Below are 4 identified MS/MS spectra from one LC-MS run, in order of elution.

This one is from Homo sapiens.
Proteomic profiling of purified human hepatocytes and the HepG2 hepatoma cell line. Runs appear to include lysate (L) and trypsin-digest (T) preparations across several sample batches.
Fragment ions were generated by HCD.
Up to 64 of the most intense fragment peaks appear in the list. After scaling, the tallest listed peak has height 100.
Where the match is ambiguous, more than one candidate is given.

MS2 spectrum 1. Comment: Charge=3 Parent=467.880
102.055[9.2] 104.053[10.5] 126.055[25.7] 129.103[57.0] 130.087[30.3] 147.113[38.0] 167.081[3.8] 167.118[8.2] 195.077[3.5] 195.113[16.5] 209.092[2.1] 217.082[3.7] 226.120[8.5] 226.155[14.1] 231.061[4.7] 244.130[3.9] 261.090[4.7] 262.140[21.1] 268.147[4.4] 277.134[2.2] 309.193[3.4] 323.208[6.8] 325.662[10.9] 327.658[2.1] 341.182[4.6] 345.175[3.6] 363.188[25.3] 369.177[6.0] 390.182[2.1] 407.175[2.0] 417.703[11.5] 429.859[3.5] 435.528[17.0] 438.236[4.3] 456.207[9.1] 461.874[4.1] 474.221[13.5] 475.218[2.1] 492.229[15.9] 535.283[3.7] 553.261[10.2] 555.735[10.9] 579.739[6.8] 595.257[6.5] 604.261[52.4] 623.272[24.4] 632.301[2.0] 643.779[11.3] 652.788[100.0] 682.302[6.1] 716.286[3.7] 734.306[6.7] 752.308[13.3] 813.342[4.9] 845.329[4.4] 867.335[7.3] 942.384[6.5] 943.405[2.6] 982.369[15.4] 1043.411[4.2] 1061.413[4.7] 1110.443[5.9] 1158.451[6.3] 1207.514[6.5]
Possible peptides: {"PPPKDDEMETDK": "near certain, 99%"}
Modified residues: none
Protein: Proteasome activator complex subunit 2 (PSME2, Q9UL46)
Species: Homo sapiens
Peak labels: 147.113 = y1, 262.140 = y2, 363.188 = y3, 492.229 = y4, 623.272 = y5, 752.308 = y6, 867.335 = y7, 982.369 = y8, 555.735 = y9 2+, 1207.514 = y10, 604.261 = y10 2+, 652.788 = y11 2+, 435.528 = y11 3+, 195.113 = b2, 535.283 = b5, 268.147 = b5 2+, 325.662 = b6 2+, 390.182 = b7 2+, 129.103 = y1-H2O, 130.087 = y1-NH3, 244.130 = y2-H2O, 345.175 = y3-H2O, 474.221 = y4-H2O, 734.306 = y6-H2O, 595.257 = y10-H2O 2+, 643.779 = y11-H2O 2+, 632.301 = b6-H2O, 167.118 = a2, 461.874 = parent-H2O 3+, 217.082 = int(TD), 226.155 = int(PK), 231.061 = int(DD), 261.090 = int(EM), 323.208 = int(PPK), 341.182 = int(PKD), 438.236 = int(PPKD), 456.207 = int(PKDD), 553.261 = int(PPKDD), 682.302 = int(PPKDDE), 102.055 = imm E, 104.053 = imm M

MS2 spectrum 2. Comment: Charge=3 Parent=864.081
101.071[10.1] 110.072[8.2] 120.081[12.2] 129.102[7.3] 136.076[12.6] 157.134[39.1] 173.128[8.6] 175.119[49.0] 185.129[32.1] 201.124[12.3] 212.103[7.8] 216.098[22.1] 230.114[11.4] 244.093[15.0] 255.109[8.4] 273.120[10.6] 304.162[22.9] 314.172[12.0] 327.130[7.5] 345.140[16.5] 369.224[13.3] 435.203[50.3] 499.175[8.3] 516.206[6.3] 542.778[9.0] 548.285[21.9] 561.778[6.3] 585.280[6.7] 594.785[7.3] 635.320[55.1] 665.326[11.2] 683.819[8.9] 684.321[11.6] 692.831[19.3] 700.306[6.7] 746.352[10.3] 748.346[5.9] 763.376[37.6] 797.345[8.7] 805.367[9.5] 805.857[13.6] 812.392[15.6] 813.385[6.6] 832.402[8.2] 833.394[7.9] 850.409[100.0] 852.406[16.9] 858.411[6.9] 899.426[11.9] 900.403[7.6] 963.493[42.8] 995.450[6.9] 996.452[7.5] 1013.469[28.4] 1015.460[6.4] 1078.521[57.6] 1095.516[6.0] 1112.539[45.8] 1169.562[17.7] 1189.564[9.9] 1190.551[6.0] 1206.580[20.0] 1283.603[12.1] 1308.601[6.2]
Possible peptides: {"ALEVDHFSNVGNTQDLSQSIMER": "near certain, 99%"}
Modified residues: none
Protein: Xanthine dehydrogenase/oxidase (XDH, P47989)
Species: Homo sapiens
Peak labels: 175.119 = y1, 304.162 = y2, 435.203 = y3, 548.285 = y4, 635.320 = y5, 763.376 = y6, 850.409 = y7, 963.493 = y8, 1078.521 = y9, 1206.580 = y10, 185.129 = b2, 314.172 = b3, 665.326 = b6, 812.392 = b7, 899.426 = b8, 1013.469 = b9, 1112.539 = b10, 1169.562 = b11, 585.280 = b11 2+, 1283.603 = b12, 692.831 = b13 2+, 746.352 = y6-NH3, 832.402 = y7-H2O, 1189.564 = y10-NH3, 594.785 = y10-H2O 2+, 996.452 = b9-NH3, 1095.516 = b10-NH3, 683.819 = b13-H2O 2+, 684.321 = b13-NH3 2+, 748.346 = b14-NH3 2+, 805.367 = b15-H2O 2+, 805.857 = b15-NH3 2+, 157.134 = a2, 858.411 = parent-NH3 3+, 173.128 = int(LS-CO), 201.124 = int(LS), 212.103 = int(TQ-H2O), 216.098 = int(NT), 230.114 = int(TQ), 244.093 = int(QD), 255.109 = int(GNT-H2O), 273.120 = int(GNT), 327.130 = int(TQD-H2O), 345.140 = int(TQD), 101.071 = imm Q, 110.072 = imm H, 120.081 = imm F

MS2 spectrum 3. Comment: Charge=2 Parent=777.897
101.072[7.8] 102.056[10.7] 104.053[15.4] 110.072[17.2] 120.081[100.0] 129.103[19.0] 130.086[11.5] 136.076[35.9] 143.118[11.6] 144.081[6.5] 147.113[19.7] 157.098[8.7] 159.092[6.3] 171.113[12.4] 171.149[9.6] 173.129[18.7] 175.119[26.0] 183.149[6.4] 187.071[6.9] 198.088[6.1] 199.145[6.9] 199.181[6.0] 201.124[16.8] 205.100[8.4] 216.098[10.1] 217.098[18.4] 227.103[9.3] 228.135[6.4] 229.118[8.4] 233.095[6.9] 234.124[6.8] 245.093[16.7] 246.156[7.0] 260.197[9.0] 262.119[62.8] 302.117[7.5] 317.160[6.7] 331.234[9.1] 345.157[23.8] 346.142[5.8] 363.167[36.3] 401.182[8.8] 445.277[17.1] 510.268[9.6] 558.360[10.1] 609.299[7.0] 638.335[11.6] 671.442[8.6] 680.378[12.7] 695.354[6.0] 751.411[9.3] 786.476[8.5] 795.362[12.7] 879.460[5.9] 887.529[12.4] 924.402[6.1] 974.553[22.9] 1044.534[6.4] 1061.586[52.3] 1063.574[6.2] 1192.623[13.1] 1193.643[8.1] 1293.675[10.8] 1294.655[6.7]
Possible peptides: {"FNTMSSTDLLNALK": "near certain, 99%"}
Modified residues: none
Peak labels: 147.113 = y1, 260.197 = y2, 331.234 = y3, 445.277 = y4, 558.360 = y5, 671.442 = y6, 786.476 = y7, 887.529 = y8, 974.553 = y9, 1061.586 = y10, 1192.623 = y11, 1293.675 = y12, 262.119 = b2, 363.167 = b3, 129.103 = y1-H2O, 130.086 = y1-NH3, 638.335 = y12-H2O 2+, 695.354 = y13-H2O 2+, 245.093 = b2-NH3, 345.157 = b3-H2O, 346.142 = b3-NH3, 234.124 = a2, 198.088 = int(NT-H2O), 201.124 = int(DL-CO), 205.100 = int(TM-CO), 216.098 = int(NT), 228.135 = int(LN), 229.118 = int(DL), 233.095 = int(TM), 104.053 = imm M, 120.081 = imm F

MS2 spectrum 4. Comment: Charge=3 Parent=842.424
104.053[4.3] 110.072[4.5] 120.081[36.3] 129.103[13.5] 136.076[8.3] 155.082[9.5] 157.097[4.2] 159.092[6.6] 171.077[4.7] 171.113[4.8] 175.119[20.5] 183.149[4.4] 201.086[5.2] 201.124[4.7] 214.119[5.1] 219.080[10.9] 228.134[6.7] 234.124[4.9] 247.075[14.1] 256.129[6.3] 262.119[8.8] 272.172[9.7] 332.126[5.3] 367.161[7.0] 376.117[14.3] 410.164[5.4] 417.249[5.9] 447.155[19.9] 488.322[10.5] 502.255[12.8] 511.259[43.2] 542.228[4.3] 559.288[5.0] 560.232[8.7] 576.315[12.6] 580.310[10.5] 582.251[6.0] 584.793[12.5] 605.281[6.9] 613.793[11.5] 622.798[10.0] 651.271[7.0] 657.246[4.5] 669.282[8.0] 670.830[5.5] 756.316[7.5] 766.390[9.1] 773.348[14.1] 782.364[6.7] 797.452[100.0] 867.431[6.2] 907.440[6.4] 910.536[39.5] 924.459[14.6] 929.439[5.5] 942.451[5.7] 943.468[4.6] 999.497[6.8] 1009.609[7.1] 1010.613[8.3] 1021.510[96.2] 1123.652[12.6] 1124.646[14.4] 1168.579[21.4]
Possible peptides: {"KVNFSPPGDTNSLFPGTWYLER": "near certain, 99%"}
Modified residues: none
Protein: Hydroxymethylglutaryl-CoA synthase, mitochondrial (HMGCS2, P54868)
Species: Homo sapiens
Peak labels: 175.119 = y1, 417.249 = y3, 580.310 = y4, 766.390 = y5, 867.431 = y6, 924.459 = y7, 1021.510 = y8, 511.259 = y8 2+, 1168.579 = y9, 584.793 = y9 2+, 576.315 = b5, 622.798 = b12 2+, 907.440 = y7-NH3, 502.255 = y8-H2O 2+, 559.288 = b5-NH3, 613.793 = b12-H2O 2+, 670.830 = b13-NH3 2+, 155.082 = int(PG), 201.124 = int(SL), 214.119 = int(VN), 234.124 = int(NF-CO), 256.129 = int(PGT), 262.119 = int(NF), 367.161 = int(PPGD), 582.251 = int(PPGDTN), 120.081 = imm F, 136.076 = imm Y, 159.092 = imm W
Probable co-eluting peptide: DMEALNVLPPDVLTR/2 at m/z 841.95, with 247.075 = b2, 376.117 = b3, 447.155 = b4, 488.322 = y4, 773.348 = b7, 797.452 = y7, 910.536 = y8, 1009.609 = y9, 1123.652 = y10